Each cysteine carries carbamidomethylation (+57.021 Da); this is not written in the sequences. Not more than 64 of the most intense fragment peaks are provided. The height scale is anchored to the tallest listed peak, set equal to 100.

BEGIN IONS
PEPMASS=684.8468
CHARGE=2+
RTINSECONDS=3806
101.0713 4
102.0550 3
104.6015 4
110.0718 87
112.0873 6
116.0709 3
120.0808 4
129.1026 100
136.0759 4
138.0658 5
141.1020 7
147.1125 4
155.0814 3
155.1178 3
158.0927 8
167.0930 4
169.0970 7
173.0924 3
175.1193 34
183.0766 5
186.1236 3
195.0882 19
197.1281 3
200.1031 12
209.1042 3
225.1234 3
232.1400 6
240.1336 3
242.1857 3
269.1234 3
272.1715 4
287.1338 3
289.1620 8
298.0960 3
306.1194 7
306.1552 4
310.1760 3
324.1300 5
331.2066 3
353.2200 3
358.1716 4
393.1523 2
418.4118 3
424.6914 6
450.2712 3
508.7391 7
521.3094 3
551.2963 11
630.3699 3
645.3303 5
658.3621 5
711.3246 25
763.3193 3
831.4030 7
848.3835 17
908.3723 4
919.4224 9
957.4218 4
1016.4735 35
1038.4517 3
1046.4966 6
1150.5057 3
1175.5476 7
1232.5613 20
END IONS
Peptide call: (pyro)-QLKPAHCGYVGR
Certainty: 99%
PTMs: cyclisation to pyroglutamate on the N-terminus
Chemical formula: C60H93N19O16S
Theoretical neutral mass: 1367.6768 Da
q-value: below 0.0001
From protein: asparagine synthase (glutamine-hydrolyzing) (asnB_3, A0ABR4RGB7)
Protein positions: 200-211
Taxon: Bordetella bronchiseptica
Fragment ions:
101.07 immonium Q
110.07 immonium H
112.09 immonium R-NH3
136.08 immonium Y
141.10 int PA-CO
158.09 y1-NH3
169.10 int PA
175.12 y1
197.13 a2
209.10 int AH
225.12 b2
232.14 y2
242.19 int LK
298.10 int HC
306.16 int PAH
331.21 y3
353.22 b3
424.69 y7++
450.27 b4
508.74 y9++
521.31 b5
551.30 y5
630.37 a6
658.36 b6
711.32 y6
848.38 y7
919.42 y8
1016.47 y9
Likely interfering peptide: HGESQWNLENR, charge 2, m/z 685.32; its peaks: b2 195.09, y2 289.16, b3 324.13, y5 645.33, y8 1046.50, y9 1175.55, y10 1232.56

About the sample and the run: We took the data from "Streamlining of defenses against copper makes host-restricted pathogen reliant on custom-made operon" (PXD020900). The material is from Bordetella bronchiseptica. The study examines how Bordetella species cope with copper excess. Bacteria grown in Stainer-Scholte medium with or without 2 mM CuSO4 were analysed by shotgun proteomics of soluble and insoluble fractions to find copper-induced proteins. Sample details: material: cells; medium: Stainer-Scholte medium. Digestion enzyme: trypsin. Spectrometer: Q Exactive.